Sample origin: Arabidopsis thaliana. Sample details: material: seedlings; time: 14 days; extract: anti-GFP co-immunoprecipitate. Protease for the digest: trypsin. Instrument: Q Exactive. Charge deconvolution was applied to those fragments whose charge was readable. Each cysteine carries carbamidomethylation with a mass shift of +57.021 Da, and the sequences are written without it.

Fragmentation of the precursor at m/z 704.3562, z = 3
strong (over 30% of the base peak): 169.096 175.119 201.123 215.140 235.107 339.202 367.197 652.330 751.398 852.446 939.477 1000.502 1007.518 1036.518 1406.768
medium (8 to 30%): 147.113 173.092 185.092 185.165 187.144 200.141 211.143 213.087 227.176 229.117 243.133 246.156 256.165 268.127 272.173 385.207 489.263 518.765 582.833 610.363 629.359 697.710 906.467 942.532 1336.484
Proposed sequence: EVGVVIDFTDPSTVYENVK - near certain, 99%
Formula: C95H147N21O33; Mass error: -0.1 ppm; Bond coverage: 9 of 18; Neutral mass: 2110.047 Da
Ions assigned: 147.113 -> y1 | 201.123 -> a2 | 229.117 -> b2 | 256.165 -> internal VGV | 268.127 -> b3-H2O | 367.197 -> b4-H2O | 385.207 -> b4 | 489.263 -> y4 | 518.765 -> y9++ | 652.330 -> y5 | 751.398 -> y6 | 852.446 -> y7 | 939.477 -> y8 | 1036.518 -> y9